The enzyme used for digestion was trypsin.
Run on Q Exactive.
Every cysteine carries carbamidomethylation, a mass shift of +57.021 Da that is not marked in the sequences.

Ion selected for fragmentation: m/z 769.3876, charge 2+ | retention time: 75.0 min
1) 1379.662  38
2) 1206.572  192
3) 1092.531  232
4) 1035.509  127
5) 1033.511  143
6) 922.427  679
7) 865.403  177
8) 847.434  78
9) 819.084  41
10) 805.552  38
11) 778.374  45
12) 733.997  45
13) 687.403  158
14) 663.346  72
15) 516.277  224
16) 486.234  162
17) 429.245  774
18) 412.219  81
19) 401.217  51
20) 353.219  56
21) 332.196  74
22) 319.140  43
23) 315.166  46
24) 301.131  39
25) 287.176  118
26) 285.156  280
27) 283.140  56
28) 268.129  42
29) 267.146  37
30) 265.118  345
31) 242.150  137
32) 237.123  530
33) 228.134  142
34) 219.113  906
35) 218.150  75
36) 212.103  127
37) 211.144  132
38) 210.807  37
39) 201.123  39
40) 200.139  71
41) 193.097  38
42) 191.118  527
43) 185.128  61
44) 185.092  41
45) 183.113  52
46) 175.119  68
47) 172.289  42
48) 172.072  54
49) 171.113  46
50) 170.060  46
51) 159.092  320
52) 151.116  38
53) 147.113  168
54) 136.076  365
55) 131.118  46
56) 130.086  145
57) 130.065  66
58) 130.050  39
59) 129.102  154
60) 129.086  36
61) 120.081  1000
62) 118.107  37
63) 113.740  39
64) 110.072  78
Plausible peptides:
  FALNGLGSN(+0.98)FSPNAK | 99%
PTMs: deamidation on N9
Formula: C69H104N18O22
Monoisotopic mass: 1536.7573 Da
Explained intensity: 66%
Backbone bonds with an ion: 13 of 14
Precursor neutral mass: 1536.761 Da
Order not shown by the fragments: F1-A2
Peak assignments:
imm F 120.081
y1-H2O 129.102
y1-NH3 130.086
y1 147.113
internal GL 171.113
internal NG 172.072
internal SP 185.092
internal AL 185.128
a2 191.118
y2-H2O 200.139
y2-NH3 201.123
internal PN 212.103
y2 218.150
b2 219.113
internal LN 228.134
internal PNA 283.140
internal LNG 285.156
y3-NH3 315.166
b3 332.196
y4-NH3 412.219
y4 429.245
b5-NH3 486.234
y5 516.277
y6 663.346
y7 778.374
y8 865.403
y9 922.427
y10 1035.509
y11 1092.531
b12 1206.572